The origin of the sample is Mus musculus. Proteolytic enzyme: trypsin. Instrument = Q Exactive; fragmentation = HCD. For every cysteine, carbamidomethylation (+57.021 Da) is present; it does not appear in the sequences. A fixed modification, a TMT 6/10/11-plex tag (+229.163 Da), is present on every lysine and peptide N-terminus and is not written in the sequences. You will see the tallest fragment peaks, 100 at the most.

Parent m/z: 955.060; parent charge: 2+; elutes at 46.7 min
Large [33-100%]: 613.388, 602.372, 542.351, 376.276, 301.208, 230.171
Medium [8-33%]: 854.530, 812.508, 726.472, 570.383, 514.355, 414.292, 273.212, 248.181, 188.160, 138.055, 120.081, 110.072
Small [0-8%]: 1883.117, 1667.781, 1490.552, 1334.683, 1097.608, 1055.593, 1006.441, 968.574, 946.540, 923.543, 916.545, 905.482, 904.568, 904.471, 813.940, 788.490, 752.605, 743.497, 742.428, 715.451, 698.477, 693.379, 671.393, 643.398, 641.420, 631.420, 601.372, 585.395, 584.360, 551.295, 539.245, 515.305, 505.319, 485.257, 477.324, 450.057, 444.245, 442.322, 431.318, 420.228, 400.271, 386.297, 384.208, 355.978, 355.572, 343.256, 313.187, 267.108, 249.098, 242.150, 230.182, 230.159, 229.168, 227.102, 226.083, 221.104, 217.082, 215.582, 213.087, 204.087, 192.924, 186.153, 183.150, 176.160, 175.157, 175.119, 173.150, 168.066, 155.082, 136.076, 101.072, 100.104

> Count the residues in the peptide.
Its length is 13 residues.

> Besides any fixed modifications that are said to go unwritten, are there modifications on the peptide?
None to report.

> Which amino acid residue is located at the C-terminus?
The residue is lysine (K).

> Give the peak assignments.
| m/z | ion |
|---|---|
| 101.072 | imm. Q |
| 227.102 | internal EP |
| 230.171 | cleaved tag |
| 242.150 | internal LQ |
| 273.212 | a(1)+ |
| 301.208 | b(1)+ |
| 313.187 | internal LQA |
| 376.276 | y(1)+ |
| 386.297 | a(2)+ |
| 414.292 | b(2)+ |
| 505.319 | y(2)+ |
| 514.355 | a(3)+ |
| 542.351 | b(3)+ |
| 584.360 | y(3)-H2O+ |
| 585.395 | a(4)+ |
| 602.372 | y(3)+ |
| 613.388 | b(4)+ |
| 698.477 | a(5)+ |
| 715.451 | y(4)+ |
| 726.472 | b(5)+ |
| 812.508 | y(5)+ |
| 854.530 | b(6)+ |
| 923.543 | y(6)-H2O+ |
| 968.574 | b(7)+ |
| 1055.593 | y(7)+ |
| 1097.608 | b(8)+ |

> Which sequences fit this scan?
ALQALQNEPIPEK (confidence 0.99)

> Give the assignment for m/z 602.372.
m/z 602.372 is y(3)+: the last 3 residues (PEK), charge 1+.

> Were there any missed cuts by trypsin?
None present.